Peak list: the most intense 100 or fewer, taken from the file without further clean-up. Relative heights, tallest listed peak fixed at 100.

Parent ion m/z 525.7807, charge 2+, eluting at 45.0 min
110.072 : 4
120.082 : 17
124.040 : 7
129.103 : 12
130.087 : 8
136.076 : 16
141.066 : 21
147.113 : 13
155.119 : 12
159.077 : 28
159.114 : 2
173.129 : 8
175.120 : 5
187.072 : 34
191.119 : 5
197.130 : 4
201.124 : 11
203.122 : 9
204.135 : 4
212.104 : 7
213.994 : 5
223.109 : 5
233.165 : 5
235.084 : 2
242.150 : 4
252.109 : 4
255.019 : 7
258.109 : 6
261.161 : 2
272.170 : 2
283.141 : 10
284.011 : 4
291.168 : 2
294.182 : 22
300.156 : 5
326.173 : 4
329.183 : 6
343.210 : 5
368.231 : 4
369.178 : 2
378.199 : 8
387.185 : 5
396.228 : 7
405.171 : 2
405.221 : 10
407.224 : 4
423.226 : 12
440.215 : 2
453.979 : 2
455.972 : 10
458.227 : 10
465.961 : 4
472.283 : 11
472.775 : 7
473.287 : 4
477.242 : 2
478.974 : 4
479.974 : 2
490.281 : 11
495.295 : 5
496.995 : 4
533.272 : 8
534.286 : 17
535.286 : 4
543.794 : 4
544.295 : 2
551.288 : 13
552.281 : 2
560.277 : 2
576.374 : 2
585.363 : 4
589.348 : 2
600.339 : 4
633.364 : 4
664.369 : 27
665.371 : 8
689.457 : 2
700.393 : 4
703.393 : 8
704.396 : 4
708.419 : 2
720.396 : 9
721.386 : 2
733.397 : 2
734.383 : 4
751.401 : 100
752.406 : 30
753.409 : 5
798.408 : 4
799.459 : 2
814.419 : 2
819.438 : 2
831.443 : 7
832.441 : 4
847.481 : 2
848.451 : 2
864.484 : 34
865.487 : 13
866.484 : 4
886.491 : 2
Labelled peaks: [(147.11, "y1 +K"), (294.18, "y2 +F"), (423.23, "y3 +E"), (551.29, "y4 +Q"), (664.37, "y5 +L"), (751.40, "y6 +S"), (864.48, "y7 +I"), (187.07, "b2 +GE"), (300.16, "b3 +I"), (387.19, "b4 +S"), (129.10, "y1-H2O"), (130.09, "y1-NH3"), (533.27, "y4-H2O"), (733.40, "y6-H2O"), (369.18, "b4-H2O"), (159.08, "a2"), (173.13, "IS-CO internal"), (201.12, "IS internal"), (242.15, "LQ internal"), (258.11, "QE internal"), (329.18, "SLQ internal"), (458.23, "SLQE internal"), (120.08, "F immonium"), (665.37, "y5 iso1"), (752.41, "y6 iso1"), (753.41, "y6 iso2"), (865.49, "y7 iso1"), (866.48, "y7 iso2")]
Match: GEISLQEFK, very high, 99%
PTMs: none
Formula: C47H75N11O16
Calculated monoisotopic mass: 1049.5393 Da
Error: +7.2 ppm
Cleavages seen: 7 of 8
Protein match: NADPH oxidase 5 (NOX5, Q96PH1)
Species: Homo sapiens

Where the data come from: The sample originates from Homo sapiens. The fragments were produced by HCD.